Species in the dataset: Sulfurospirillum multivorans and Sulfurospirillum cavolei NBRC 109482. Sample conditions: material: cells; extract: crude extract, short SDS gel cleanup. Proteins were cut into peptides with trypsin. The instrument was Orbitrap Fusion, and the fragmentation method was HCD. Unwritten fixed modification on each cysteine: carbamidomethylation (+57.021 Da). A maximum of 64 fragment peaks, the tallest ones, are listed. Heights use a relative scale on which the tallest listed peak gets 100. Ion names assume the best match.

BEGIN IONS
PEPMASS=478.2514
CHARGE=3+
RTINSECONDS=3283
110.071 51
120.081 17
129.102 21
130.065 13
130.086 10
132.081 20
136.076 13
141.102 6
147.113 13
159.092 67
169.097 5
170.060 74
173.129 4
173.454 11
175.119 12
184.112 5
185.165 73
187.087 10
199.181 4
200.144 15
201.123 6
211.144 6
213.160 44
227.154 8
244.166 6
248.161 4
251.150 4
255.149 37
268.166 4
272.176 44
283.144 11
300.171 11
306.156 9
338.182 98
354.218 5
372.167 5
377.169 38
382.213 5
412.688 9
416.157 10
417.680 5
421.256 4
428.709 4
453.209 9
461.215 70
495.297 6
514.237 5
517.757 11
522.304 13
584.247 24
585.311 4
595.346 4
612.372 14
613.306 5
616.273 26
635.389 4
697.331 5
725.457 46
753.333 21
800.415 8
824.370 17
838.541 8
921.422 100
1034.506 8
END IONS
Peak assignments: 110.071 imm(H), 136.076 imm(Y), 141.102 PA-CO internal, 159.092 imm(W), 169.097 PA internal, 175.119 y1, 185.165 LV-CO internal, 211.144 IP internal, 213.160 LV internal, 272.176 a2, 300.171 b2, 306.156 PAH internal, 338.182 y2, 372.167 AHY internal, 377.169 y5 2+, 412.688 y6 2+, 416.157 HYD internal, 453.209 y3, 461.215 y7 2+, 517.757 y8 2+, 584.247 PAHYD internal, 616.273 y4, 753.333 y5, 824.370 y6, 921.422 y7, 1034.506 y8
Plausible peptides:
1. WLVIPAHYDYR - confident
Modified residues: none; Elemental formula: C70H97N17O16; Theoretical neutral mass: 1431.7299 Da; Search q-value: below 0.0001; Protein: Lipid-A-disaccharide synthase (lpxB, A0AA86AJS2); Position in protein: 198-208
Likely co-fragmented peptide: KIGSLDADITVFR [z=3] - 421.256 y3, 522.304 y4, 635.389 y5, 800.415 b8